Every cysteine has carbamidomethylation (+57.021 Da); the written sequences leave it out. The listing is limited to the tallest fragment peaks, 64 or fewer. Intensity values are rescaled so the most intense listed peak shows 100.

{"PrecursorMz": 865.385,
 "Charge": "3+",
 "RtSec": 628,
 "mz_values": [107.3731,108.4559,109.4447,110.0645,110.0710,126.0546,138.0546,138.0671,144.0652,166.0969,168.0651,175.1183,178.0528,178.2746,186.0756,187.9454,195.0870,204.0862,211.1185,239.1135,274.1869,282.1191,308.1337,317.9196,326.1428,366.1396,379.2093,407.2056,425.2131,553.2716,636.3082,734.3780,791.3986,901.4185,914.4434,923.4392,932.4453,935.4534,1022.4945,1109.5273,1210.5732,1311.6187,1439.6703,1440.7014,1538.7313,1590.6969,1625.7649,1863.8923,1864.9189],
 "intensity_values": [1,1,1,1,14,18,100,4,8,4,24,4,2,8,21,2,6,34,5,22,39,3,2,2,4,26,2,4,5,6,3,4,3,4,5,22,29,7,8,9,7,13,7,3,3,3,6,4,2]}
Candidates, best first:
1. HTSVQTTSSGSGPFTDVR with O-linked sugar of composition HexNAc2Hex2 (+730.264 Da) (unlocalised) (0.90)
Fragment matches:
110.0710,Imm-H
138.0546,HexNAc fragment oxonium
144.0652,HexNAc fragment oxonium
168.0651,HexNAc-2H2O oxonium
175.1183,y1
186.0756,HexNAc-H2O oxonium
204.0862,HexNAc oxonium
211.1185,a2
239.1135,b2
274.1869,y2
308.1337,b3-H2O
326.1428,b3
366.1396,HexHexNAc oxonium
407.2056,b4-H2O
425.2131,b4
553.2716,b5
636.3082,b6-H2O
734.3780,y6
791.3986,y7
932.4453,Y0++
935.4534,y9
1022.4945,y10
1109.5273,y11
1210.5732,y12
1311.6187,y13
1439.6703,y14
1538.7313,y15
1590.6969,b16
1625.7649,y16
1863.8923,Y0

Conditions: In terms of species, the sample is from Homo sapiens. The sample: material: conditioned medium; strain: leader subpopulation. The digesting enzyme was trypsin. Mass spectrometer: Thermo Orbitrap Fusion Lumos Tribrid. Fragmentation method: HCD.